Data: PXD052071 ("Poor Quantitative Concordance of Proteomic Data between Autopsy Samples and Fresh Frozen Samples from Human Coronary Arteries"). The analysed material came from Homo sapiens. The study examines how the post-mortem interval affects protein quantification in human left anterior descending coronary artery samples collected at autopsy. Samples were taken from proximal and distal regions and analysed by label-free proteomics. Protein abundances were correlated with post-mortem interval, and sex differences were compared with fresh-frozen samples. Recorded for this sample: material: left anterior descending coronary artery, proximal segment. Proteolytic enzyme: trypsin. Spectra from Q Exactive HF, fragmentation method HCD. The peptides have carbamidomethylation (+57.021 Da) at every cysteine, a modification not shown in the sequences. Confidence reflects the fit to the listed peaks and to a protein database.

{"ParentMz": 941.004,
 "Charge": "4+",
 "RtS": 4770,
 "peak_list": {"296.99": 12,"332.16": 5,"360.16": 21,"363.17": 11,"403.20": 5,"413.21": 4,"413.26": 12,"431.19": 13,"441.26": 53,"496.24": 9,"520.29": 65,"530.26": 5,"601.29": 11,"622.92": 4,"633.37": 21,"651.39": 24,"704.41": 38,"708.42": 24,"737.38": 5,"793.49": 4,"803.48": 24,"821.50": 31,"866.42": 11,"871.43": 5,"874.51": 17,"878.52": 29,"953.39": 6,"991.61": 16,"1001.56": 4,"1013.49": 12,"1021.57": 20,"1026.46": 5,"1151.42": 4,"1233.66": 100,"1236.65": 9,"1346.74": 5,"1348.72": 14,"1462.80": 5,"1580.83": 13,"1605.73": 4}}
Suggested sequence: RGGAVPIGIGIGNADITEM[+15.9949]QTISFIPDFAVAIPTFR
P(correct): 0.90
Modifications: oxidation on M19 | Intensity explained: 80% | Backbone bonds with an ion: 16 of 35 | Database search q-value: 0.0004 | Source protein: Collagen alpha-3(VI) chain (COL6A3, P12111) | Organism: Homo sapiens | Observed mass: 3759.987 Da | Order not fixed by the main ion series: R1-V5, P6-I7, G12-D15, I16-I22, S23-F24, P26-D27, P33-R36
Explained peaks: 360.16 is PDF internal | 413.26 is a(5) | 431.19 is PDFA internal | 441.26 is b(5) | 520.29 is y(4) | 530.26 is PDFAV internal | 633.37 is y(5) | 651.39 is b(7) | 704.41 is y(6) | 708.42 is b(8) | 803.48 is y(7) | 821.50 is b(9) | 874.51 is y(8) | 878.52 is b(10) | 991.61 is b(11) | 1021.57 is y(9) | 1233.66 is y(11) | 1346.74 is y(12) | 1348.72 is b(15) | 1580.83 is y(14)